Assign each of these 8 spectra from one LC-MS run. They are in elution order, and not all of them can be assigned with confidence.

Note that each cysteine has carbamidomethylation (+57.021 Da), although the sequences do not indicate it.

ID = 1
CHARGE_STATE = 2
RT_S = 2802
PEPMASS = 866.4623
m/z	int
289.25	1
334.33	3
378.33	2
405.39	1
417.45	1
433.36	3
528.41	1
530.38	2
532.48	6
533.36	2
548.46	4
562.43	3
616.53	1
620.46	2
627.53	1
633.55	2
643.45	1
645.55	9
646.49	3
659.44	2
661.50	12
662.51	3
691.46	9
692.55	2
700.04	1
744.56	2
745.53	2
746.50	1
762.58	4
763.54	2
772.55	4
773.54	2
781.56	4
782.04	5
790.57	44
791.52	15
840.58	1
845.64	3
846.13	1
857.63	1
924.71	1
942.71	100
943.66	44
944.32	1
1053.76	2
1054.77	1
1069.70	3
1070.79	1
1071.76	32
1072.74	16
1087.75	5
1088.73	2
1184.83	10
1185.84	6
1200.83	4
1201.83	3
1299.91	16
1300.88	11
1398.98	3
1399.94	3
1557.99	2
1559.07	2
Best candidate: AVYVDLEPTVIDE(+14.02)VR
P(correct): 65%
Also possible: AVYVDLEPTVID(+14.02)EVR, 25%
The site of the modification is ambiguous.
Ions assigned (top candidate):
417.45: y3 +E(+14.02)VR
532.48: y4 +D
645.55: y5 +I
744.56: y6 +V
845.64: y7 +T
942.71: y8 +P
1071.76: y9 +E
1184.83: y10 +L
1299.91: y11 +D
1398.98: y12 +V
781.56: y13^2 +Y
334.33: b3 +AVY
433.36: b4 +V
548.46: b5 +D
661.50: b6 +L
790.57: b7 +E
1087.75: b10 +PTV
1200.83: b11 +I
1557.99: b14 +DE(+14.02)V
1053.76: y9-H2O
772.55: b7-H2O
1069.70: b10-H2O
762.58: a7
533.36: y4 iso1
646.49: y5 iso1
662.51: b6 iso1
773.54: b7-H2O iso1
791.52: b7 iso1
943.66: y8 iso1
1070.79: b10-H2O iso1
1072.74: y9 iso1
1088.73: b10 iso1
1185.84: y10 iso1
1201.83: b11 iso1
1300.88: y11 iso1
1399.94: y12 iso1
1559.07: b14 iso1

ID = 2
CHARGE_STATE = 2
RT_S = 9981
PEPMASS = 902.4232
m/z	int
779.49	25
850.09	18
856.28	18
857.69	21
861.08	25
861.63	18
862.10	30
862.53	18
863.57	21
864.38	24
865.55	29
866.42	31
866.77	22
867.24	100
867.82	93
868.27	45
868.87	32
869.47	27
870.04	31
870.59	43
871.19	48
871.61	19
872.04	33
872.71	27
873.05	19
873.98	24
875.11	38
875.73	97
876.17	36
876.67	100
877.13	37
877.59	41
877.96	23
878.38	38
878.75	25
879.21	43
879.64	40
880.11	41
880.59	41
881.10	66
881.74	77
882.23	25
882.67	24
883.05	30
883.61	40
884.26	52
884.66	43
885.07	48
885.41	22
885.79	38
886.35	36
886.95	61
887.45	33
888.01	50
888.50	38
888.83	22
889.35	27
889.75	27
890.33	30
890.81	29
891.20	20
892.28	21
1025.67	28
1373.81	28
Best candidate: unidentified

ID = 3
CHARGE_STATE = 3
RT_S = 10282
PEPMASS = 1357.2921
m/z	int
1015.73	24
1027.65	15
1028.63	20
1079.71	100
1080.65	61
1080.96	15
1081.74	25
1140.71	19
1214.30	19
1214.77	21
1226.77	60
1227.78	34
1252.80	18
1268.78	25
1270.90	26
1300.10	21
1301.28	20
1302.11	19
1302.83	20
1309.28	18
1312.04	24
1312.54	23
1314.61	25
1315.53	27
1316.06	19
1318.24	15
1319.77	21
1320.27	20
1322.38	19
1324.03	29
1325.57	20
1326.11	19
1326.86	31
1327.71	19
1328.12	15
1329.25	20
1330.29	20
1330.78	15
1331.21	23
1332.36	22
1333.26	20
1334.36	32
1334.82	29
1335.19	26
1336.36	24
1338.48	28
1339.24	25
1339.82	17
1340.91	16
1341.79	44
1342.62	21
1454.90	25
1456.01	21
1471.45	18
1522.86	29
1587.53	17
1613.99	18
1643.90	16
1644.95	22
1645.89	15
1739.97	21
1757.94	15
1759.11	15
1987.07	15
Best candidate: SLGQNPTEAELQDM(+15.99)INEVDADGNGTIDFPEFLSLM(+15.99)AR
P(correct): 25%
Also possible: SLGQNPTEAELQDM(+15.99)INEVDADGNGTIDFP(+15.99)EFLSLMAR, 10%
The site of the modification is ambiguous.
Ions assigned (top candidate):
1079.71: y9
1226.77: y10 +F
1341.79: y11 +D
1454.90: y12 +I
1214.30: y22^2
1270.90: y23^2 +I
1027.65: b10
1140.71: b11 +L
1268.78: b12 +Q
1643.90: b15 +DM(+15.99)I
1757.94: b16 +N
1080.65: y9 iso1
1227.78: y10 iso1
1342.62: y11 iso1
1456.01: y12 iso1
1759.11: b16 iso1

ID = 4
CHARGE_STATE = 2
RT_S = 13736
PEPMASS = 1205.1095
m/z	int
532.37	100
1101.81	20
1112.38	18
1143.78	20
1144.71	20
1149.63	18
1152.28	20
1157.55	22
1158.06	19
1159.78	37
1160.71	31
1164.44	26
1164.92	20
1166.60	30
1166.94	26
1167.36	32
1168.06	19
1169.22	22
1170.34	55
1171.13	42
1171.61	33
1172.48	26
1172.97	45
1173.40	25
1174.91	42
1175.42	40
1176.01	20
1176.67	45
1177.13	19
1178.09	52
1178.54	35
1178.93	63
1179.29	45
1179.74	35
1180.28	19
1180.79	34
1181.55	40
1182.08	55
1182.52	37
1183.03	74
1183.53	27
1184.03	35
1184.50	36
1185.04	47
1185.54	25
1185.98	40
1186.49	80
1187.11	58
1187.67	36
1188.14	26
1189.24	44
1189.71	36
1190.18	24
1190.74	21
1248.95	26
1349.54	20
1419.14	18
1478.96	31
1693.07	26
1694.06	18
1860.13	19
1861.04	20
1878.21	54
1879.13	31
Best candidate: none found

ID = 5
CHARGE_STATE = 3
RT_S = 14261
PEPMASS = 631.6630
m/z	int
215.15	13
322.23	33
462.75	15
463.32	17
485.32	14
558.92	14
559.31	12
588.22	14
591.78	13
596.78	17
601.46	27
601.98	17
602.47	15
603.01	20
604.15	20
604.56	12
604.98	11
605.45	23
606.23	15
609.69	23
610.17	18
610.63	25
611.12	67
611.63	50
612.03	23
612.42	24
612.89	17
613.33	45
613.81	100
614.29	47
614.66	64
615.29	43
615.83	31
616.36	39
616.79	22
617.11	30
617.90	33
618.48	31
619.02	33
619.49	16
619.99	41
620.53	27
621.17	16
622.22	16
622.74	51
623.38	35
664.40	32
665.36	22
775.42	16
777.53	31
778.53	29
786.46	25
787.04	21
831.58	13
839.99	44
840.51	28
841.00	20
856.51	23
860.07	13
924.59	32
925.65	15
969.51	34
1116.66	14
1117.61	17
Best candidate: (+28.03)-DAEGQDVLLFIDNIFR
P(correct): 40%
Ions assigned:
322.23: y2 +FR
664.40: y5 +DNI
777.53: y6 +I
924.59: y7 +F
775.42: y13^2
839.99: y14^2 +E
215.15: b2 +(+28.03)-DA
856.51: b8
969.51: b9 +L
485.32: b9^2
1116.66: b10 +F
558.92: b10^2
786.46: b14^2
860.07: b15^2 +F
925.65: y7 iso1

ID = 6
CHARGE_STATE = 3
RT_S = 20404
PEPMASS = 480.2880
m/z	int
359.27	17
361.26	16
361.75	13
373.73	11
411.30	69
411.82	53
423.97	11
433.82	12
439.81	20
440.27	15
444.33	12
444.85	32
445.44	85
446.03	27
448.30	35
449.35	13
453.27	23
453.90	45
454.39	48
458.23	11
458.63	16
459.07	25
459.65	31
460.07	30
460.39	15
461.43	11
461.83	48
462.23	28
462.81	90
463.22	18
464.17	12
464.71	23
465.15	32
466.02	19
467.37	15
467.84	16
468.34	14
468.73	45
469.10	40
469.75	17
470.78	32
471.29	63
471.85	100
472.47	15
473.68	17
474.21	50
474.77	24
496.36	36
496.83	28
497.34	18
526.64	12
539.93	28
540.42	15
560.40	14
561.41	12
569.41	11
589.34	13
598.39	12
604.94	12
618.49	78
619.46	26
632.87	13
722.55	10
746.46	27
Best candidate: GIR(+14.02)PAVNVGLSVSR
P(correct): 80%
Ions assigned:
361.26: y3 +VSR
448.30: y4 +S
618.49: y6 +GL
359.27: y7^2 +V
722.55: b7
361.75: b7^2
411.30: b8^2 +V
439.81: b9^2 +G
496.36: b10^2 +L
539.93: b11^2 +S
589.34: b12^2 +V
632.87: b13^2 +S
449.35: y4 iso1
619.46: y6 iso1

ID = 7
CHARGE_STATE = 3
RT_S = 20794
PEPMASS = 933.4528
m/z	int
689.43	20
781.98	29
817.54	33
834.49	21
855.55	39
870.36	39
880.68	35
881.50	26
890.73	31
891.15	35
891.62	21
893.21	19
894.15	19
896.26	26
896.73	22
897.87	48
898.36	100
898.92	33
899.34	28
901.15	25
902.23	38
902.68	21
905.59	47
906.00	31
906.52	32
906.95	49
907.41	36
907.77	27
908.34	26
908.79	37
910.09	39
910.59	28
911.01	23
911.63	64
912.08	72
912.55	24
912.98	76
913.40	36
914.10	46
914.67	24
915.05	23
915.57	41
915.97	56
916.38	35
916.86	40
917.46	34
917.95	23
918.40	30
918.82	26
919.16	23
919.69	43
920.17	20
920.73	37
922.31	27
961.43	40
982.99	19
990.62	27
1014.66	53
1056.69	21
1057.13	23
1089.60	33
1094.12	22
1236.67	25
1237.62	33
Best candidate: AGPYGQLFRPDNFVFGQSGAGNNWAK
P(correct): 35%
Also possible: SGPFGQIFRPDNFVFGQSGAGNNWAK, 30%
Different peptides fit this precursor.
Ions assigned (top candidate):
689.43: y6
817.54: y8 +GA
1089.60: y11 +GQS
1236.67: y12 +F
1056.69: y19^2
834.49: b8
990.62: b9 +R
781.98: b14^2
855.55: b15^2 +F

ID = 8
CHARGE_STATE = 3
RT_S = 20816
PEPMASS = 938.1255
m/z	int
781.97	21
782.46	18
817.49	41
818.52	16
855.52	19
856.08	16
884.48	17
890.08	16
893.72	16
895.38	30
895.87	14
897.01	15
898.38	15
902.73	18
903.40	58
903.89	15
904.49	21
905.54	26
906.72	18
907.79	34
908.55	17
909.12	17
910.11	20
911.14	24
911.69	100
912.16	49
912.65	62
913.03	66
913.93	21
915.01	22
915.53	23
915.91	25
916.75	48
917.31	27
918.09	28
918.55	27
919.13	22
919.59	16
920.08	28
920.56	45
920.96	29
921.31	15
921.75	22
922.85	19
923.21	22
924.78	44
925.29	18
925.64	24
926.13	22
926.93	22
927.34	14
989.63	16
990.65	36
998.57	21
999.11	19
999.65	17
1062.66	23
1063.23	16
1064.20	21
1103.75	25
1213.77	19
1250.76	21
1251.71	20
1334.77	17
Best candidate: AGPYGQLFRPDNFVFGQTGAGNNWAK
P(correct): 55%
Ions assigned:
817.49: y8
918.55: y9 +T
1103.75: y11 +GQ
1250.76: y12 +F
912.16: y17^2
990.65: b9
781.97: b14^2
855.52: b15^2 +F
998.57: b18^2 +GQT
1062.66: b20^2 +GA
818.52: y8 iso1
1251.71: y12 iso1

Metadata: Sample details: organism: marine plankton community; material: particulate biomass on filter; setting: 200 m depth; station: 5. The digesting enzyme was trypsin. Instrument used: Orbitrap Fusion. MS2 resolution: low (0.5 m/z tolerance).